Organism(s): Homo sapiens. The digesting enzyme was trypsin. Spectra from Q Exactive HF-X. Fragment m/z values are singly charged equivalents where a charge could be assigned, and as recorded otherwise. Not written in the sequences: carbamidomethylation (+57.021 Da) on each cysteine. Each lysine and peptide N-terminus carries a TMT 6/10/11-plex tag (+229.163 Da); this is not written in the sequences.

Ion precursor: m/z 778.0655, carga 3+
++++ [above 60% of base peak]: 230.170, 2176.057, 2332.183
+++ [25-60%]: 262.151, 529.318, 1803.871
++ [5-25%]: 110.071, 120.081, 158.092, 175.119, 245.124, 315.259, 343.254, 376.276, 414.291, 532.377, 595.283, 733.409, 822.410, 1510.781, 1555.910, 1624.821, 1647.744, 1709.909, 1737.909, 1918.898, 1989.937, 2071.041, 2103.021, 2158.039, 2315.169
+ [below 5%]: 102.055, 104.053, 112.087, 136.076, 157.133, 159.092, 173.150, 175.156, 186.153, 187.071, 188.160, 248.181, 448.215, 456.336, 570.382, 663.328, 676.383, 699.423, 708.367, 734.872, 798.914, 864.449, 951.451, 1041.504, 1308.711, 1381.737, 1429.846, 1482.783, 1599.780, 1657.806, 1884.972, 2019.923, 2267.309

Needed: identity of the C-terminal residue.
R, arginine.

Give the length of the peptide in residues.
The peptide has 16 residues.

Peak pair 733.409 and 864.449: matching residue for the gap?
Here the gap is 131.040, a match for methionine (M) with its residue mass of 131.040.

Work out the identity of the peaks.
E immonium 102.055
M immonium 104.053
R-NH3 immonium 112.087
F immonium 120.081
y1-NH3 158.092
y1 175.119
int. AD 187.071
cleaved tag 230.170
y2-NH3 245.124
y2 262.151
a1 315.259
b1 343.254
b2 414.291
y4 448.215
b3 529.318
y5 595.283
b4 676.383
y6 708.367
b5 733.409
y10(2+) 734.872
y7 822.410
b6 864.449
y8 951.451
y9 1308.711
b8 1381.737
a9 1482.783
b9 1510.781
y11 1599.780
b10 1624.821
a11 1709.909
b11 1737.909
y13 1803.871
b12 1884.972
y14 1918.898
y15 1989.937
b14 2071.041
precursor 2332.183

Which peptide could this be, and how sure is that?
IADFGMCKENIFGESR - secure

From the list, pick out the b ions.
b1, b2, b3, b4, b5, b6, b8, b9, b10, b11, b12 and b14.

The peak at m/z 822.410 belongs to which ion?
m/z 822.410 is due to y7, that is, the last 7 residues (NIFGESR), charge 1+.